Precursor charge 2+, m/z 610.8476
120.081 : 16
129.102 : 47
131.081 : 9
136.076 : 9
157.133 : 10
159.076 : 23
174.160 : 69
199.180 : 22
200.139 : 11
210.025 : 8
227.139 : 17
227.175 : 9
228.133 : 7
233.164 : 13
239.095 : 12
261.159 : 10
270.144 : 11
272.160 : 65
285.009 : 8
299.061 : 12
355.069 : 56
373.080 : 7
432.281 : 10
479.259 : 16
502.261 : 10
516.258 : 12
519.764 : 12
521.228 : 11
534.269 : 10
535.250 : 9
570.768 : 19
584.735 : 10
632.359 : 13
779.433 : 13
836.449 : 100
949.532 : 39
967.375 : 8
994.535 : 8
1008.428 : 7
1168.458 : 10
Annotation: 120.081 = imm. F; 129.102 = y1-H2O; 131.081 = a2; 159.076 = b2; 200.139 = y2-H2O; 272.160 = b3; 432.281 = y4; 632.359 = y6; 779.433 = y7; 836.449 = y8; 949.532 = y9
Sequence: SALLGFAETLAK
How sure: 99%
Competing matches: -
Modified residues: none
Bonds covered: 6 of 11
Protein match: Peroxisomal hydratase-dehydrogenase-epimerase (FOX2, A0A1D8PJ13)
Organism: Candida albicans
Neutral mass: 1219.681 Da
Order taken from the database: S1-A2, A7-E8, T9-K12

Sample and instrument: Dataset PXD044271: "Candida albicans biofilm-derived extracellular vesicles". Source species: Candida albicans. Protein digestion was performed with trypsin. The data come from Q Exactive HF.